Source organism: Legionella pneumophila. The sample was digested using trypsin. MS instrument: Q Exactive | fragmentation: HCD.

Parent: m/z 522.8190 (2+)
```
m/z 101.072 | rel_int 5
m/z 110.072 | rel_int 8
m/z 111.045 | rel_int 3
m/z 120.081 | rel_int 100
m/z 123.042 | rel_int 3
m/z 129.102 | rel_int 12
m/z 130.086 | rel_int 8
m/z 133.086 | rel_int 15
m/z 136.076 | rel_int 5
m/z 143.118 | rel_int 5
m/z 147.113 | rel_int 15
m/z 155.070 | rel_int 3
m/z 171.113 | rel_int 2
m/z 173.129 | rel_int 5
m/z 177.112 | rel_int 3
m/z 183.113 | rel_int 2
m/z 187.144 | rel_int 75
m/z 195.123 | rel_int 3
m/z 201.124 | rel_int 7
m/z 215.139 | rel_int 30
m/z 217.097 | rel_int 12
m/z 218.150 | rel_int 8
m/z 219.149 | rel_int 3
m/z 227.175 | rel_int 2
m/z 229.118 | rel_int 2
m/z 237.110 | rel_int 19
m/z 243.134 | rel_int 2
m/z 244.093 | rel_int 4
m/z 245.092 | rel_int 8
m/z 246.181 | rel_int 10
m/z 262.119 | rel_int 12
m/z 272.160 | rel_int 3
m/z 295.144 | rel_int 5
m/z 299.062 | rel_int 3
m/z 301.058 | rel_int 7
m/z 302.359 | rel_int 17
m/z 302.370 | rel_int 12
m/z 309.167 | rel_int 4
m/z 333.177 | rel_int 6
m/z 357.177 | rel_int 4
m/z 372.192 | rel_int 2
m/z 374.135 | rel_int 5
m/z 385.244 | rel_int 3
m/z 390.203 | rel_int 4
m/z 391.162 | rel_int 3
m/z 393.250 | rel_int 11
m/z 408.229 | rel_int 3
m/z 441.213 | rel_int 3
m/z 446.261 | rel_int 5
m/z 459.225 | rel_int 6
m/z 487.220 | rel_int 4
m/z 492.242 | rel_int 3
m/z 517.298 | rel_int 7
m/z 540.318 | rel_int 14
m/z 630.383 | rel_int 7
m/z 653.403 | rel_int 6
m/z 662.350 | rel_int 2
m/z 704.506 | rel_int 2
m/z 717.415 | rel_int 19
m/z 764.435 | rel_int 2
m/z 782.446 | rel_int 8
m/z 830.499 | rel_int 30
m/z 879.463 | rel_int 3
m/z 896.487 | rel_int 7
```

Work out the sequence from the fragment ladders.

Taking the precursor at m/z 522.8190 with its charge of 2+, we get a neutral mass of 1043.623 Da.

y ladder (C-terminus first), start = water + proton (19.018):
y1 147.113: +128.095 = K
y2 218.150: +71.037 = A
y3 333.177: +115.027 = D
y4 446.261: +113.084 = L/I
y5 517.298: +71.037 = A
y6 630.383: +113.085 = L/I
y7 717.415: +87.032 = S
y8 830.499: +113.084 = L/I
Last y -> MH+ (whole peptide): 214.13 = tentatively L/I + T, order unknown

So far the sequence reads (214.13 Da)LSLALDAK, with masses in place of the unread parts. Any L could be I.

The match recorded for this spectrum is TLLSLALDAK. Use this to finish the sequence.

214.13 = TL (calculated 214.132)
Total: 1043.623 Da calculated, 1043.623 Da from the precursor.

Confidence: 99%
Matched peaks:
a2	187.144
b2	215.139
y8	830.499
y7	717.415
y1	147.113
y1-H2O	129.102
y2	218.150
y1-NH3	130.086
y2-NH3	201.124
y6	630.383
y5	517.298
y3	333.177
y4	446.261
internal-SLA	272.160
internal-LSLA	385.244
Apparently also in the isolation window: FNELFFVK (2+, m/z 522.28): y2 246.181, b2 262.119, b3 391.162, y3 393.250, y4 540.318, y5 653.403, y6 782.446, y7 896.487